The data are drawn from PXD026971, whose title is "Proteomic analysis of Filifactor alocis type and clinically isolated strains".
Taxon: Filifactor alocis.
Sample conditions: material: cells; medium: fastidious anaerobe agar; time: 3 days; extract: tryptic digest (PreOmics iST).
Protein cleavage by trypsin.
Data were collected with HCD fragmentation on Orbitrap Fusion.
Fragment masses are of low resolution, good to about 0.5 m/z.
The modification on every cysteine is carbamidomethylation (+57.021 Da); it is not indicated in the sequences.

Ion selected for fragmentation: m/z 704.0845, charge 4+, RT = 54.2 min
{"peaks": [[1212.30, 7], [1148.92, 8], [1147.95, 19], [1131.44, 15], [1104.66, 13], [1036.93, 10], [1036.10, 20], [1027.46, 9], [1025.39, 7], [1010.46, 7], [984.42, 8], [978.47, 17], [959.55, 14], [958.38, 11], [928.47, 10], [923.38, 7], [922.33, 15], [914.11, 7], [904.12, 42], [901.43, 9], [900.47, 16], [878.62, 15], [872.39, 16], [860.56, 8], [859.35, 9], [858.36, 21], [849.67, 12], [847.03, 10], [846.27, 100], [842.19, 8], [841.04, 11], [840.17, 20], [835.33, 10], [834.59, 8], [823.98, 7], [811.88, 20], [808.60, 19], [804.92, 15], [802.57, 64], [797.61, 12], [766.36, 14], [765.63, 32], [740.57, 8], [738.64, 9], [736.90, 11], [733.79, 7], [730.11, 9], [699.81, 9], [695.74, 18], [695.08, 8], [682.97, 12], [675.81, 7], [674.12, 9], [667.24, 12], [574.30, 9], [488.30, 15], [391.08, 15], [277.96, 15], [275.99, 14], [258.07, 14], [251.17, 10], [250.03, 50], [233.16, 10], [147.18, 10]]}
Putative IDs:
* NYLQSHDISFEDRHIVEQNPDEK [99%]
Mods: none
Intensity explained: 53%
Cleavages seen: 17 of 22
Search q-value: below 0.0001
Protein match: Transcriptional regulator, Spx/MgsR family (HMPREF0389_01076, D6GQV0)
Protein positions: 19-41
Taxon: Filifactor alocis
Observed mass: 2812.309 Da
Stretches of unproven order: L3-Q4, R13-H14, V16-E17, Q18-N19, P20-D21
Identified fragments: y1 (147.18); a2 (250.03); y2-H2O (258.07); y2 (275.99); b2 (277.96); y3 or b3 (391.08); y4 (488.30); y11++ (682.97); p-H2O++++ (699.81); y6 (730.11); y18+++ (736.90); y12++ (740.57); y19+++ (765.63); y13++ (804.92); y20+++ or b20+++ (808.60); y21+++ (846.27); b7 (858.36); b14++ (872.39); y14++ (878.62); y22+++ (900.47); y15++ (922.33); b15++ (928.47); y8 (958.38); y16++ or b16++ (978.47); y17++ (1036.10); y18++ (1104.66); y19++ (1147.95)